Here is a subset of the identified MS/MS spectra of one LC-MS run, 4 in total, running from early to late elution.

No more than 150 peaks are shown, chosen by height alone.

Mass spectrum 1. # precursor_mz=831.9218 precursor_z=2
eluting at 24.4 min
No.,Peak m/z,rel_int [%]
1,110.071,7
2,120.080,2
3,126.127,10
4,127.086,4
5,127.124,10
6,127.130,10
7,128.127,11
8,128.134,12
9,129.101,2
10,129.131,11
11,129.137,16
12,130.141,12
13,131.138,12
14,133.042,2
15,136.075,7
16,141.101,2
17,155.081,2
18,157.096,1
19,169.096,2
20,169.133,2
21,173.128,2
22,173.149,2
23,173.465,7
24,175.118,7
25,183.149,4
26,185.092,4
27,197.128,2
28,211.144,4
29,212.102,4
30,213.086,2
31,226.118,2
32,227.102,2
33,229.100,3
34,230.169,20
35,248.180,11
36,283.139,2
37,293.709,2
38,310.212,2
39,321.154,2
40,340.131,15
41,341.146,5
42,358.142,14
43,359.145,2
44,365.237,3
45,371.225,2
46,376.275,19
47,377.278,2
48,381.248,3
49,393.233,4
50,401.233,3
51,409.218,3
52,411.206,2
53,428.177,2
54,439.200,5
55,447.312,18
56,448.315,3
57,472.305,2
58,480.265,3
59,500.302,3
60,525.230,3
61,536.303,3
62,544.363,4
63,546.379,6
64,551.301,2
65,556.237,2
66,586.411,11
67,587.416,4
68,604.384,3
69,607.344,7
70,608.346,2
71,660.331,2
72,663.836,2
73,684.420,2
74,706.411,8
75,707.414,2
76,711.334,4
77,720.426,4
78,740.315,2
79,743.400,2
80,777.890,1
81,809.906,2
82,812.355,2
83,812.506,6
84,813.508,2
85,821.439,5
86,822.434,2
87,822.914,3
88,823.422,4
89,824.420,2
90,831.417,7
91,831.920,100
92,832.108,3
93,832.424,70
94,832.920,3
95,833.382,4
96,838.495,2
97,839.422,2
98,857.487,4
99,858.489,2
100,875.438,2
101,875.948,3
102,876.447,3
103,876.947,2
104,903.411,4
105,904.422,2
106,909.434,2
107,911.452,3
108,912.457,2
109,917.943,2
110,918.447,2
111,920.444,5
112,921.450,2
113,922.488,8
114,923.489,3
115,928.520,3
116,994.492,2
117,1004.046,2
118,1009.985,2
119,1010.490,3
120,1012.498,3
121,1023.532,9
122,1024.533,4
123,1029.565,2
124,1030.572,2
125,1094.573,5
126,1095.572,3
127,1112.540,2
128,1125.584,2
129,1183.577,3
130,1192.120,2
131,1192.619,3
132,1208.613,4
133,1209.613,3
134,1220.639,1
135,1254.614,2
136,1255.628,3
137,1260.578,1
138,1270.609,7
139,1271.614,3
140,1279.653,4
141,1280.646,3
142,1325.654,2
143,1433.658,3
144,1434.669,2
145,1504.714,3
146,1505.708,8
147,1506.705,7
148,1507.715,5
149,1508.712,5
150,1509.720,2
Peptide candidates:
1) [TMT6plex]-YSAC[Carbamidomethyl]ISTLEAYR, confident
Peak assignments:
precursor++: 831.92
precursor++ 13C: 832.42
intact tag: 230.17
reporter ion: 129.14
reporter ion: 128.13
reporter ion: 131.14
reporter ion: 130.14
reporter ion: 129.13
reporter ion: 128.13
reporter ion: 127.12
reporter ion: 127.13
reporter ion: 126.13
immonium Y: 136.08
y1+: 175.12
y11+: 1270.61
b1+: 393.23
b4+: 711.33
precursor-H2O++ 13C: 823.42
precursor++ 13C2: 832.92
a1+: 365.24
precursor-H2O++: 822.91
y11+ 13C: 1271.61
y10+: 1183.58
b7+: 1012.50
b2+: 480.27
b6+: 911.45
y3+: 409.22
b9+ 13C: 1255.63
y7+: 839.42
b9+: 1254.61
b8+: 1125.58
y9+: 1112.54
y7-H2O++: 411.21
b3+: 551.30
immonium C(cam): 133.04
b10+: 1325.65
b7-H2O+: 994.49
b6+ 13C: 912.46
y2-NH3+: 321.15

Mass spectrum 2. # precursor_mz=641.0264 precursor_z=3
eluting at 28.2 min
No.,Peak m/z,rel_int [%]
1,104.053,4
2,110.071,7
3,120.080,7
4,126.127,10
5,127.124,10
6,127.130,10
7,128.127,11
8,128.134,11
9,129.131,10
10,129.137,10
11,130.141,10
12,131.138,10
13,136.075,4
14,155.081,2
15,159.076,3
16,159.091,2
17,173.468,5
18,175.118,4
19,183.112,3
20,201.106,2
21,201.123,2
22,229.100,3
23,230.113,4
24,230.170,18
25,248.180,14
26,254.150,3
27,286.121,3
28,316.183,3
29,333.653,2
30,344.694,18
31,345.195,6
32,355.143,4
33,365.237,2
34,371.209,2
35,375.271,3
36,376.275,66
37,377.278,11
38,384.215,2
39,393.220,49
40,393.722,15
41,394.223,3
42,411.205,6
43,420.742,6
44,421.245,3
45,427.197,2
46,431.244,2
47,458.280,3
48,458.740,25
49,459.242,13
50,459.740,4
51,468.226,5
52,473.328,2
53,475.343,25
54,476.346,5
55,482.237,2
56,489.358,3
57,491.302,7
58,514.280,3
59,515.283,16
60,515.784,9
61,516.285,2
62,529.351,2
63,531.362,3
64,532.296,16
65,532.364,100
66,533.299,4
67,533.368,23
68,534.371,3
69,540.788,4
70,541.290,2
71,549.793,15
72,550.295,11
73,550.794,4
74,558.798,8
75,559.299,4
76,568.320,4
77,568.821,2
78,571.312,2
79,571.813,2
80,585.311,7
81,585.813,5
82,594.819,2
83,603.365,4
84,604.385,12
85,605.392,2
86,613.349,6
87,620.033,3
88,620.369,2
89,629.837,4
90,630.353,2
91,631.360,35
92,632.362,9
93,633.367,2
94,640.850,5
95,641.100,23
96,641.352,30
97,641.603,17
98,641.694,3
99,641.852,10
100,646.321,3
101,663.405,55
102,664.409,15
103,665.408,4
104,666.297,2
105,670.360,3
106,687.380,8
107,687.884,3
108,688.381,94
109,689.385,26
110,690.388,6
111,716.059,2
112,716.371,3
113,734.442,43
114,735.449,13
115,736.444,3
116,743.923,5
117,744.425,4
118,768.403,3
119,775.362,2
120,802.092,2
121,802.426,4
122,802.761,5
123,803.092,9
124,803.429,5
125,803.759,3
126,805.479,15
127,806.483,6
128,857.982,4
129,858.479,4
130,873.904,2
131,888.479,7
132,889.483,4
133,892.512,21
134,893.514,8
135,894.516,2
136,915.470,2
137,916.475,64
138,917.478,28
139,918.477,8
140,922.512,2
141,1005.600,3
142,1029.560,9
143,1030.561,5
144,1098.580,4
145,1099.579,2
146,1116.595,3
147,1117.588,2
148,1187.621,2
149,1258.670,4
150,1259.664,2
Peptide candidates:
1) [TMT6plex]-SGGTVGPMLSAAMGVK[TMT6plex], confident
Peak assignments:
y3+: 532.36
b6+: 688.38
y1+: 376.28
b8+: 916.48
y4+: 663.41
y5+: 734.44
b5+: 631.36
b8+ 13C: 917.48
b6+ 13C: 689.39
y2+: 475.34
y3+ 13C: 533.37
y7+: 892.51
intact tag: 230.17
b4+: 532.30
y4+ 13C: 664.41
y6+: 805.48
y5+ 13C: 735.45
reporter ion: 128.13
reporter ion: 128.13
y1+ 13C: 377.28
reporter ion: 127.12
reporter ion: 129.13
reporter ion: 126.13
reporter ion: 127.13
reporter ion: 129.14
reporter ion: 131.14
reporter ion: 130.14
b5+ 13C: 632.36
b9+: 1029.56
y7+ 13C: 893.51
b8+ 13C2: 918.48
a8+: 888.48
y6+ 13C: 806.48
b6+ 13C2: 690.39
b5-H2O+: 613.35
y2+ 13C: 476.35
b9+ 13C: 1030.56
a5+: 603.37
y4+ 13C2: 665.41
b10-H2O+: 1098.58
a8+ 13C: 889.48
internal SAA: 230.11
b12+: 1258.67
immonium M: 104.05
b4+ 13C: 533.30
internal GPM: 286.12
y8+: 1005.60
b10+: 1116.60
internal TV-H2O: 183.11
internal PM: 229.10
b4-H2O+: 514.28
y3+ 13C2: 534.37
internal GT: 159.08
internal VGP: 254.15
b12+ 13C: 1259.66
internal TV: 201.12
internal PM-CO: 201.11
y7+ 13C2: 894.52
b11+: 1187.62
internal GP: 155.08
b3+: 431.24
b10-H2O+ 13C: 1099.58
b5+ 13C2: 633.37

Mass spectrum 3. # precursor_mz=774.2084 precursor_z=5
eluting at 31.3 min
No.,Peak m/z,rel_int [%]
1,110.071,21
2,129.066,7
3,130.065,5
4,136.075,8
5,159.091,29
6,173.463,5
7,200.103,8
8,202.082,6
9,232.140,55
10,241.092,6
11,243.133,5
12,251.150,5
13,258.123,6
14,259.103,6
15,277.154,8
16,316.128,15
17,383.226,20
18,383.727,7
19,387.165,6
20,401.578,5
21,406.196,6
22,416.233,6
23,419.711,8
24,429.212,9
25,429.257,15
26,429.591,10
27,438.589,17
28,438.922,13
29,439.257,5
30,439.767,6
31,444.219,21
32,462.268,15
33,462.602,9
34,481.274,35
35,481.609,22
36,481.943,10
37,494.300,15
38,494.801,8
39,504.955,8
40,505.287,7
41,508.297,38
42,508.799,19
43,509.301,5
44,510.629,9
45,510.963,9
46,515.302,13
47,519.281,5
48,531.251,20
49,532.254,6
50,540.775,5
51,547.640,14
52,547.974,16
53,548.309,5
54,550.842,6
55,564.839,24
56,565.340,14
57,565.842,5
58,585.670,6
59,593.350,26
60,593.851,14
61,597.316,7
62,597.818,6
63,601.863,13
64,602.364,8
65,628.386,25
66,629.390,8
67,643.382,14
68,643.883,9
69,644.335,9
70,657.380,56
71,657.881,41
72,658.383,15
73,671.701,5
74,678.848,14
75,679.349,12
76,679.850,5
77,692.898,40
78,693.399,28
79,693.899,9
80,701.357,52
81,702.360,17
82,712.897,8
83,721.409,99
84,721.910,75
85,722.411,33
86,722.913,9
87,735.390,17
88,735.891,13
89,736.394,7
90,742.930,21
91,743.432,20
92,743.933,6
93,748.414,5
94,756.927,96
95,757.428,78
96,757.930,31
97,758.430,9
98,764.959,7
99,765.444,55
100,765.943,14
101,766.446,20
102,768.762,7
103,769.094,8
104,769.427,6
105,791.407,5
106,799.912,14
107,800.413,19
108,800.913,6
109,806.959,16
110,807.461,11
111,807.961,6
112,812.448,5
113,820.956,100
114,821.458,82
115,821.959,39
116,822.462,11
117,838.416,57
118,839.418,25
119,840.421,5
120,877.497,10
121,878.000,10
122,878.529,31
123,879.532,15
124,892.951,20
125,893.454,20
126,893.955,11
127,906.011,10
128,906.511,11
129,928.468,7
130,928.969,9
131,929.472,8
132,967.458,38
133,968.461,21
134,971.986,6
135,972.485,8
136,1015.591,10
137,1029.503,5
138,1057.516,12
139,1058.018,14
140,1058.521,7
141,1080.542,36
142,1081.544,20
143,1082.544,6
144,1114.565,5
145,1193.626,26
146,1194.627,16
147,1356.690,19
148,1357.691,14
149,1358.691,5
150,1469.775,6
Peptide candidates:
1) [TMT6plex]-GEVIHIHLGQAGAQLGNSAWELYLLEHGLSPDGR, confident
Peak assignments:
b14++: 820.96
b12++: 721.41
b13++: 756.93
b14++ 13C: 821.46
b13++ 13C: 757.43
b12++ 13C: 721.91
y8+: 838.42
b10++: 657.38
y2+: 232.14
b5+: 765.44
y7+: 701.36
b10++ 13C: 657.88
b11++: 692.90
b14++ 13C2: 821.96
b7++: 508.30
y9+: 967.46
y10+: 1080.54
b12+++: 481.27
b12++ 13C2: 722.41
b6+: 878.53
b13++ 13C2: 757.93
immonium W: 159.09
b11++ 13C: 693.40
y11+: 1193.63
b9++: 593.35
y8+ 13C: 839.42
b4+: 628.39
b8++: 564.84
b12+++ 13C: 481.61
y9+ 13C: 968.46
immonium H: 110.07
y4+: 444.22
y5+: 531.25
y15++ 13C: 893.45
y15++: 892.95
y10+ 13C: 1081.54
b5++: 383.23
b5+ 13C: 766.45
y12+: 1356.69
b7++ 13C: 508.80
y14++ 13C: 800.41
y13++: 735.39
b10+++: 438.59
y7+ 13C: 702.36
y11+ 13C: 1194.63
b14+++ 13C: 547.97
internal WE: 316.13
b11+++: 462.27
b10++ 13C2: 658.38
b6+ 13C: 879.53
y14++: 799.91
b14+++: 547.64
y12+ 13C: 1357.69
b8++ 13C: 565.34
y19++ 13C: 1058.02
y12++: 678.85
b9++ 13C: 593.85
y13++ 13C: 735.89
b10+++ 13C: 438.92
b3+: 515.30
y19++: 1057.52
y12++ 13C: 679.35
b14++ 13C3: 822.46
y15++ 13C2: 893.96
b16++ 13C: 906.51
b16++: 906.01
b15++ 13C: 878.00
b15++: 877.50
b12+++ 13C2: 481.94
b7+: 1015.59
b13++ 13C3: 758.43
y16++ 13C: 928.97
b12++ 13C3: 722.91
b11++ 13C2: 693.90
internal WEL: 429.21
y6+: 644.34
b11+++ 13C: 462.60
b12-NH3++: 712.90
b4+ 13C: 629.39
internal LY: 277.15
immonium Y: 136.08
b13+++: 504.96
y8++: 419.71
internal QA: 200.10
y16++ 13C2: 929.47
y17++ 13C: 972.49
y11++: 597.32
b5++ 13C: 383.73
y19++ 13C2: 1058.52
y16++: 928.47
b13+++ 13C: 505.29
internal AG: 129.07
y13++ 13C2: 736.39
internal ELY: 406.20
y11++ 13C: 597.82
internal GNS-H2O: 241.09
b6++: 439.77
y17++: 971.99
y10+ 13C2: 1082.54
internal NS: 202.08
y13+: 1469.78
y14++ 13C2: 800.91
internal AW: 258.12
b2+: 416.23
internal AWE: 387.17
internal GNS: 259.10
y5+ 13C: 532.25
internal IH: 251.15
y12+ 13C2: 1358.69
y8+ 13C2: 840.42
internal EL: 243.13
b13-NH3++: 748.41
y10++: 540.78
y12++ 13C2: 679.85
b14+++ 13C2: 548.31
b10+++ 13C2: 439.26
b14-NH3++: 812.45
b8++ 13C2: 565.84
internal ELYL: 519.28
b7++ 13C2: 509.30

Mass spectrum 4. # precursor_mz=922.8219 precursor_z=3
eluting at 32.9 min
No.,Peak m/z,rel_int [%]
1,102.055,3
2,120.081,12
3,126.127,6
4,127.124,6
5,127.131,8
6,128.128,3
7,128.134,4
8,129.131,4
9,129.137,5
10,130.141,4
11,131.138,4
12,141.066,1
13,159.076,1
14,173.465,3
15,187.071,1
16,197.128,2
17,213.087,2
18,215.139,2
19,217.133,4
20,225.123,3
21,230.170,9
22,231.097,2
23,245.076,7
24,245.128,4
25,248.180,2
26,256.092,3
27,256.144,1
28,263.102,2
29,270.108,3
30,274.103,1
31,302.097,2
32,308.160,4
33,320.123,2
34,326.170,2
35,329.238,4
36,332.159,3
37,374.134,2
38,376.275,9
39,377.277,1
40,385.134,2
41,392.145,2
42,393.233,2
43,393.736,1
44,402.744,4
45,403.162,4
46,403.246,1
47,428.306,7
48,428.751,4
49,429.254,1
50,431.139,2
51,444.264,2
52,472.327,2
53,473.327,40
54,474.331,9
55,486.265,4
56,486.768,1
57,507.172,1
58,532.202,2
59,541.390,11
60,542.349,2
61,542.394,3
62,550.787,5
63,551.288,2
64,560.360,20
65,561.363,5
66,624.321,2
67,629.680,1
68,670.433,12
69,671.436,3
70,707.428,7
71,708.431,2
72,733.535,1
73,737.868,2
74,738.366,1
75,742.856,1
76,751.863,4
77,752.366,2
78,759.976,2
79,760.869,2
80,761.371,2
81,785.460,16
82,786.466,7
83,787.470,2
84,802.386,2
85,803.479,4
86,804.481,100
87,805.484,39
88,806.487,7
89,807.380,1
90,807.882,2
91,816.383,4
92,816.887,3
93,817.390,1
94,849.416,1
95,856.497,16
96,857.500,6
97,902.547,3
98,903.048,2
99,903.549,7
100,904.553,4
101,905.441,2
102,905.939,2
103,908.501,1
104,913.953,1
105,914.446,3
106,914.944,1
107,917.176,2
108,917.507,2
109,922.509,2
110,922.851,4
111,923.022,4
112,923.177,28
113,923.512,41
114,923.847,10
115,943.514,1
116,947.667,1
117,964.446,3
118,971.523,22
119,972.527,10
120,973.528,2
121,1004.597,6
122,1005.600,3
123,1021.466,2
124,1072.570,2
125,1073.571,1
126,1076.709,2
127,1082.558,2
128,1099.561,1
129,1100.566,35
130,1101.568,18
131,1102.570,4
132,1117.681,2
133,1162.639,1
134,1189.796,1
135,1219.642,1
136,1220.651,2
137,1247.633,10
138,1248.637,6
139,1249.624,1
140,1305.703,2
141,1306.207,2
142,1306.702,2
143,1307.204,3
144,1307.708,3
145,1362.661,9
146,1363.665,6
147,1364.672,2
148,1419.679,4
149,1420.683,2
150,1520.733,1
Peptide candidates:
1) [TMT6plex]-VVIEDADEFDGTELTVPFSPK[TMT6plex], confident
Peak assignments:
y5+: 804.48
y2+: 473.33
y5+ 13C: 805.48
b8+: 1100.57
b7+: 971.52
y3+: 560.36
b8+ 13C: 1101.57
b6+: 856.50
b5+: 785.46
immonium F: 120.08
b4+: 670.43
b3+: 541.39
b7+ 13C: 972.53
b9+: 1247.63
intact tag: 230.17
b10+: 1362.66
y2+ 13C: 474.33
y1+: 376.28
reporter ion: 127.13
y4+: 707.43
y5+ 13C2: 806.49
internal ED: 245.08
y6+: 903.55
b5+ 13C: 786.47
b2+: 428.31
reporter ion: 127.12
b10+ 13C: 1363.67
b6+ 13C: 857.50
y7+: 1004.60
reporter ion: 126.13
b9+ 13C: 1248.64
reporter ion: 129.14
y3+ 13C: 561.36
y5++: 402.74
b1+: 329.24
b8+ 13C2: 1102.57
internal PF: 245.13
reporter ion: 130.14
reporter ion: 131.14
reporter ion: 128.13
y6+ 13C: 904.55
b11+: 1419.68
internal PF-CO: 217.13
reporter ion: 129.13
internal DGT-H2O: 256.09
reporter ion: 128.13
b4+ 13C: 671.44
internal PFS: 332.16
y7+ 13C: 1005.60
immonium E: 102.06
b3+ 13C: 542.39
internal FD: 263.10
y4+ 13C: 708.43
a8+: 1072.57
internal TE: 231.10
internal EDAD: 431.14
internal VP: 197.13
b7+ 13C2: 973.53
internal LT: 215.14
internal DAD: 302.10
b11+ 13C: 1420.68
internal FDG: 320.12
a9+ 13C: 1220.65
y3-H2O+: 542.35
y8+: 1117.68
internal DEF-H2O: 374.13
b10+ 13C2: 1364.67
b5+ 13C2: 787.47
b8-H2O+: 1082.56
internal TE-H2O: 213.09
internal DEF: 392.15
a9+: 1219.64
y5++ 13C: 403.25
a8+ 13C: 1073.57
internal DGT: 274.10
y1+ 13C: 377.28
b12+: 1520.73
internal DA: 187.07
internal DEFD: 507.17
internal GT-H2O: 141.07
internal GT: 159.08

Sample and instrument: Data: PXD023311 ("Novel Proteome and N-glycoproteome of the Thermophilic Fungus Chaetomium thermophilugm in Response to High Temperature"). The sample under study is from Thermochaetoides thermophila. The sample: strain: CGMCC 3.17990; material: mycelium; medium: CCM medium; time: 3 days growth; temperature: 30, 50 and 55 °C mixed in one TMT set; fraction: 9. Proteins were digested with trypsin. Note that the data were acquired on Q Exactive Plus with HCD fragmentation.